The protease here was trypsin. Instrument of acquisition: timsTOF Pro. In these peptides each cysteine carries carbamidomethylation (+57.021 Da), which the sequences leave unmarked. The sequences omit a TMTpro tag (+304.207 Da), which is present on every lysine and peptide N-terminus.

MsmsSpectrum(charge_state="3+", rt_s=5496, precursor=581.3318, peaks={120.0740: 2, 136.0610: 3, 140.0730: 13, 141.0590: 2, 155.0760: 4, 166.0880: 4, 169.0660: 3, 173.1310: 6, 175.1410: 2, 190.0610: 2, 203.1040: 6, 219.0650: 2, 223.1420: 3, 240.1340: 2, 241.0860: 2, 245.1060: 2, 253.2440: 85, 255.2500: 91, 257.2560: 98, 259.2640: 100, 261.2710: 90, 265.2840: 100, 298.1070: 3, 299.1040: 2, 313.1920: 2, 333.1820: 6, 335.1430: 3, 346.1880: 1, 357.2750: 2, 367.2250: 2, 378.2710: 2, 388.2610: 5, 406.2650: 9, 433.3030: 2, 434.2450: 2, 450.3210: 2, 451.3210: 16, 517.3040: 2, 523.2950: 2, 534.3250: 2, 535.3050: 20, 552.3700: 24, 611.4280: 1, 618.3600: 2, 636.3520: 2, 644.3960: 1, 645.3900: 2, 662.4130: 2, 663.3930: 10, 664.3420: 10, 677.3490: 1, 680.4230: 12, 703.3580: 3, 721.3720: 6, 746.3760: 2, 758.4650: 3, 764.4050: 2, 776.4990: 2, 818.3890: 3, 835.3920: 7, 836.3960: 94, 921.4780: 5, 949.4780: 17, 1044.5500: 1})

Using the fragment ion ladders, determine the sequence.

Precursor m/z 581.3318 at 3+ works out to 1740.974 Da neutral mass.

y ladder from the C-terminus, baseline water + proton = 19.018:
y1 451.3210: +432.3032 = K(+304.21)
y2 552.3700: +101.0490 = T
y3 680.4230: +128.0530 = Q
Remaining mass between the last y ion and MH+: 1061.56 = residues left unassigned

From a start of one proton (1.007), the b ions read from the N-terminal end:
b1 406.2650: +405.2577 = T with the terminal +304.21
b2 535.3050: +129.0400 = E
b3 664.3420: +129.0370 = E
b4 721.3720: +57.0300 = G
b5 836.3960: +115.0240 = D
b6 949.4780: +113.0820 = L/I

b 949.4780 plus y 680.4230 differs from the neutral mass plus two protons by 113.09 = L/I

Sequence matched: TEEGDLLQTK (theoretical mass 1740.975 Da). Telling L from I takes more than these masses.

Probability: 0.99
Assigned peaks: y1 (451.3210), y2 (552.3700), y3 (680.4230), b1 (406.2650), b2 (535.3050), b3 (664.3420), b4 (721.3720), b5 (836.3960), b6 (949.4780), y3-H2O (662.4130), y3-NH3 (663.3930), y4-NH3 (776.4990), y4-H2O++ (388.2610), b2-H2O (517.3040), b4-H2O (703.3580), b5-H2O (818.3890), b7-H2O (1044.5500), a1 (378.2710), a3 (636.3520)